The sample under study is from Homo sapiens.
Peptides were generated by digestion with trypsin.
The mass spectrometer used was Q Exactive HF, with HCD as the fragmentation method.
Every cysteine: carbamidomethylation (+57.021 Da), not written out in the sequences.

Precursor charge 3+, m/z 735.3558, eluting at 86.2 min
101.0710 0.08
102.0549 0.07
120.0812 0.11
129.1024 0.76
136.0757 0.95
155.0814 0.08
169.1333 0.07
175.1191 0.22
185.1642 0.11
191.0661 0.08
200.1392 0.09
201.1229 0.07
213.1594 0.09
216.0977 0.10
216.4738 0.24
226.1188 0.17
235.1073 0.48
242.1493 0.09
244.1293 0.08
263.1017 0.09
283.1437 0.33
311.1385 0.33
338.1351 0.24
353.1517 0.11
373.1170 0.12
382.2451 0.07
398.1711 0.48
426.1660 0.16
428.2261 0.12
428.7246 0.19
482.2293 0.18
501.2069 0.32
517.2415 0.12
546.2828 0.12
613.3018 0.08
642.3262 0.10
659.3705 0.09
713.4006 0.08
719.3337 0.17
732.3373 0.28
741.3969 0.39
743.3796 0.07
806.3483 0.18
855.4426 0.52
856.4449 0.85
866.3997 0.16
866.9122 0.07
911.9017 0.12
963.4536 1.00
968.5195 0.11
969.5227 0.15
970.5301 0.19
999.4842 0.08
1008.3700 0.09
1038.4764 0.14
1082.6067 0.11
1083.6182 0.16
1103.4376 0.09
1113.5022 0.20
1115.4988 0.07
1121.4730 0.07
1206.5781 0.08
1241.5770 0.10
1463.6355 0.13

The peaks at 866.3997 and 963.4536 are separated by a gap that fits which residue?
The distance between the peaks is 97.0539, which fits the residue mass of proline (P), 97.0528.

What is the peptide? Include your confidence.
KGPVMEVPCDKPFSEEQAR - near certain

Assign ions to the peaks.
y1 = 175.1191, y6 = 719.3337, y7 = 866.3997, y8 = 963.4536, y8^2+ = 482.2293, y9^2+ = 546.2828, y10 = 1206.5781, y12 = 1463.6355, y12^2+ = 732.3373, y15^2+ = 911.9017, y18^2+ = 1038.4764, b4 = 382.2451, b6 = 642.3262, b7 = 741.3969, b10 = 1113.5022, b11 = 1241.5770, b13^2+ = 743.3796, a7 = 713.4006, internal-PCD = 373.1170, Imm-Q = 101.0710, Imm-E = 102.0549, Imm-F = 120.0812

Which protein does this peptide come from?
Calcium/calmodulin-dependent protein kinase kinase 1 (CAMKK1, Q8N5S9), residues 235 to 253.